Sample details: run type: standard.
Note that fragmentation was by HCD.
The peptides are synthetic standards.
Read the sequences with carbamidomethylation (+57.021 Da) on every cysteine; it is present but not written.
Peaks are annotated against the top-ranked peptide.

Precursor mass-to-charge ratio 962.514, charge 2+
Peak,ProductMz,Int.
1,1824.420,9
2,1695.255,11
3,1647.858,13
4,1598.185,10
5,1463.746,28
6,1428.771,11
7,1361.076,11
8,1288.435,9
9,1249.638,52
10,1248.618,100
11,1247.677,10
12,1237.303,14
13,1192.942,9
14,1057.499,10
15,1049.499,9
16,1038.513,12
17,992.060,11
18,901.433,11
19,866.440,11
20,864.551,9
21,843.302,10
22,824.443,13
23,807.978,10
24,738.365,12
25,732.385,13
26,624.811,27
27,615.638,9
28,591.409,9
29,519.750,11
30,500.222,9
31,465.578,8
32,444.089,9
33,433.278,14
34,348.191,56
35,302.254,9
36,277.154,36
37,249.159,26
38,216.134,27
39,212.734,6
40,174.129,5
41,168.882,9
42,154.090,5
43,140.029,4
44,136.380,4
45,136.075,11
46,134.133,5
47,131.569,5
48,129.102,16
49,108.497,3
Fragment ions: 738.365 (y6+), 901.433 (y7+ +Y), 519.750 (y8++ +H), 1248.618 (y10+ +PL), 624.811 (y10++), 1463.746 (y12+ +SK), 732.385 (y12++), 1647.858 (y14+ +AI), 824.443 (y14++), 277.154 (b2+ +YI), 348.191 (b3+ +A), 866.440 (b15-H2O++), 249.159 (a2+), 216.134 (internal-SK), 136.075 (imm. Y)
ID: YIAISKPLHYMTIMSR
Probability: 90%
Molecular formula: C88H142N22O22S2; Matched intensity: 53%; Bonds covered: 7 of 15; Order not shown by the fragments: Y1-I2, S5-K6, P7-L8, M11-R16